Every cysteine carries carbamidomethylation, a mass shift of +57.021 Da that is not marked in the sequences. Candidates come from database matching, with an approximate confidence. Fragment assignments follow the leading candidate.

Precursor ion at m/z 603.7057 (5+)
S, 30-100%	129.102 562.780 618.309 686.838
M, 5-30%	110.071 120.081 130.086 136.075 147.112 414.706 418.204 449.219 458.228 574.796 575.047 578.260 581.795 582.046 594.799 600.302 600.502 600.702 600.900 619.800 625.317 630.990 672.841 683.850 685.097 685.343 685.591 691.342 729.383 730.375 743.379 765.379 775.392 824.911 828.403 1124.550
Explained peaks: 110.071 imm H | 120.081 imm F | 129.102 y1-H2O | 130.086 y1-NH3 | 136.075 imm Y | 147.112 y1 | 414.706 y7^2+ | 418.204 b4 | 449.219 y4 | 458.228 b12^3+ | 562.780 y10^2+ | 578.260 y5 | 600.302 precursor-NH3^5+ | 600.502 precursor-NH3^5+ M+1 | 600.702 precursor-NH3^5+ M+2 | 600.900 precursor-NH3^5+ M+3 | 618.309 b11^2+ | 619.800 y11^2+ | 630.990 b16^3+ | 683.850 y12^2+ | 686.838 b12^2+ | 691.342 y6 | 743.379 b13^2+ | 765.379 y13^2+ | 775.392 b20^3+ | 824.911 b14^2+ | 828.403 y7 | 1124.550 y10
Hits:
#1 RSSSFNTGRIEHLYKNPQAHIEGNMK - 90%
Mods: none
Molecular formula: C129H204N42O40S
Calculated monoisotopic mass: 3013.4941 Da
Cleavages seen: 12 of 25
Protein match: GDP-mannose 4,6 dehydratase (GMDS, O60547)
Location: 56-81
Residues the ladder does not order: R1-S4, F5-E11, P17-A19, G23-M25

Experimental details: The specimen is from Homo sapiens. Proteins were cut into peptides with trypsin. Fragmentation type: HCD.